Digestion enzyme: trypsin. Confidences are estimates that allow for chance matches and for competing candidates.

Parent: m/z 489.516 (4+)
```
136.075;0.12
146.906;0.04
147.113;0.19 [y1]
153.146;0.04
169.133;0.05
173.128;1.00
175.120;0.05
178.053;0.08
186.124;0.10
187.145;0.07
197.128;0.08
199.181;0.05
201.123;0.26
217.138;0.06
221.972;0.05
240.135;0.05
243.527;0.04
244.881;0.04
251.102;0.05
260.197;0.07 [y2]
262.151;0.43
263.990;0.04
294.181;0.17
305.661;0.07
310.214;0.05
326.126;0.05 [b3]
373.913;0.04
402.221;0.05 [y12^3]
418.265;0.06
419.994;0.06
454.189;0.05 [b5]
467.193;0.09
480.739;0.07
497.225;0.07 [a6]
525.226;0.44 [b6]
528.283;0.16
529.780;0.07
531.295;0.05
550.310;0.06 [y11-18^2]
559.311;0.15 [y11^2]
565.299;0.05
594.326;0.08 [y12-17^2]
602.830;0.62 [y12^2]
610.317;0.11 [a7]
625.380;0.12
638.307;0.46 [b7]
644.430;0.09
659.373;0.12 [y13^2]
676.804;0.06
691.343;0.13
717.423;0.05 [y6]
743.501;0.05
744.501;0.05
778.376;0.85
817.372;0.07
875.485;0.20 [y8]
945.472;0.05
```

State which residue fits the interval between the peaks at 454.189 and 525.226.
The interval measures 71.037 and matches alanine (A), residue mass 71.037.

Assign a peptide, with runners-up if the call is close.
MGHAGAIISGGKGTAEEKIK
Estimated confidence: 0.99

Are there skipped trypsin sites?
2: after K12 and K18.

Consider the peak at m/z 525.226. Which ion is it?
m/z 525.226 represents b6, namely the first 6 residues (MGHAGA), charge 1+.

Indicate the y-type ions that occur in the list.
y1, y2, y6, y8, y11, y12 and y13.